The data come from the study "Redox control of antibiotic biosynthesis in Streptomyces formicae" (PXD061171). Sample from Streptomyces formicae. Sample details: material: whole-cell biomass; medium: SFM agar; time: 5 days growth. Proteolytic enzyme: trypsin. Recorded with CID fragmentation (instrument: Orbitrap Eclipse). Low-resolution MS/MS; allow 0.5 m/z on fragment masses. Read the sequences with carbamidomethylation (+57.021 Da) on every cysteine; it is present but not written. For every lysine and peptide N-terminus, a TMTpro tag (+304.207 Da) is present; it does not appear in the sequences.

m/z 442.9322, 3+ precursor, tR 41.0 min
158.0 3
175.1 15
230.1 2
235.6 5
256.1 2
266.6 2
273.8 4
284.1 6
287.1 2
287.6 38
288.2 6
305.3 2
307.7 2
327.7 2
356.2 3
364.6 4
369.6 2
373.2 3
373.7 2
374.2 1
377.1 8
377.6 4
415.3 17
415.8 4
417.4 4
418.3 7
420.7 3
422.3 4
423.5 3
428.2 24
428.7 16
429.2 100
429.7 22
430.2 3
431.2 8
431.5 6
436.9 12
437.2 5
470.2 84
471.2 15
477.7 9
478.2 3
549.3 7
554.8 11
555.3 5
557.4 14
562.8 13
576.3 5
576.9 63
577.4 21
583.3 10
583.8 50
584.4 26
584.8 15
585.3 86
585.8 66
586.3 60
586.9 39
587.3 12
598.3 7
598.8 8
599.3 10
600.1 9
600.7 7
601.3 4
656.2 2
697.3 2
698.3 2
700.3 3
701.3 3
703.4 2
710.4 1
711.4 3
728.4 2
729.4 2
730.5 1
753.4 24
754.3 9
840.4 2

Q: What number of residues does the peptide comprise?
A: The peptide is 9 residues long.

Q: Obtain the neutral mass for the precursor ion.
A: The m/z less the proton mass (1.00728), all multiplied by 3, is 1325.775 Da.

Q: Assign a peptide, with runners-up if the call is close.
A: LRPGEPPTR, confident, 99%

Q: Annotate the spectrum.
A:
y1: 175.1
y3: 373.2
y4: 470.2
y4++: 235.6
y5: 599.3
y7: 753.4
y7++: 377.1
b1: 418.3
b2++: 287.6
b5++: 429.2
b6++: 477.7
b8++: 576.9
b2-NH3: 557.4
prec-H2O+++: 436.9
y4 M+1: 471.2
y7 M+1: 754.3